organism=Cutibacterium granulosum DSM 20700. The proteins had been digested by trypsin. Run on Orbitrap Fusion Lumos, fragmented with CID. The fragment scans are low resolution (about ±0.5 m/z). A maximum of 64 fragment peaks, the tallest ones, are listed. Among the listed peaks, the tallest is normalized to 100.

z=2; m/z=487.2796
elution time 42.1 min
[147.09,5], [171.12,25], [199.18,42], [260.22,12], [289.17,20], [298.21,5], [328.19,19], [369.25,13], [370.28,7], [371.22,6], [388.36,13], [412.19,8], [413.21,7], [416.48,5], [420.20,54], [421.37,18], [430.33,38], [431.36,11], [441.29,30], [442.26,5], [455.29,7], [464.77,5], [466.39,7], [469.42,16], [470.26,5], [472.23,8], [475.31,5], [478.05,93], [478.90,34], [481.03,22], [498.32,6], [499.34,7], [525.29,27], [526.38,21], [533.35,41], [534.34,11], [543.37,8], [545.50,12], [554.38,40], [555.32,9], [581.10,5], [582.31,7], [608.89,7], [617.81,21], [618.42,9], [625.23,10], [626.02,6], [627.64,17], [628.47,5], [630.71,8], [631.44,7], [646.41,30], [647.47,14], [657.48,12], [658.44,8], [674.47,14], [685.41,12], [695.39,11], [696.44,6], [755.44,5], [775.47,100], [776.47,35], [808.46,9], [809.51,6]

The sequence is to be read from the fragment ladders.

The 2+ precursor ion, m/z 487.2796, has neutral mass 972.545 Da.

Take water plus a proton (19.018) as the start and read the y series from the C-terminus:
y2 289.17: +270.15 = a gap that may be N + R (this step gives no order)
y3 420.20: +131.03 = M
y4 533.35: +113.15 = L/I
y5 646.41: +113.06 = L/I
y6 775.47: +129.06 = E
Gap between the last y ion and the whole peptide (MH+): 198.08 = a gap that may be P + T, or V + V (this step gives no order)

b ladder as read from the N-terminus, with a proton (1.007) as the base:
b2 199.18: +198.17 = a gap that may be P + T, or V + V (this step gives no order)
b3 328.19: +129.01 = E
b4 441.29: +113.10 = L/I
b5 554.38: +113.09 = L/I
b6 685.41: +131.03 = M
Difference between MH+ less water and the last b ion: 270.13 = a gap that may be N + R (this step gives no order)

Partial sequence: [198.17 Da]ELLM[270.15 Da]. L stands for leucine or isoleucine, which have the same mass.

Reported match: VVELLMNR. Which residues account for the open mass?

The gap of 198.17 is VV, calculated 198.137.
The gap of 270.15 is NR, calculated 270.144.
The whole peptide comes to 972.543 Da, against 972.545 measured.

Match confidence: 99%
Peak labels:
171.12  a2
199.18  b2
289.17  y2
328.19  b3
388.36  y6^2
420.20  y3
421.37  y3+i
441.29  b4
442.26  b4+i
478.05  precursor-H2O^2
533.35  y4
534.34  y4+i
554.38  b5
555.32  b5+i
646.41  y5
647.47  y5+i
685.41  b6
775.47  y6
776.47  y6+i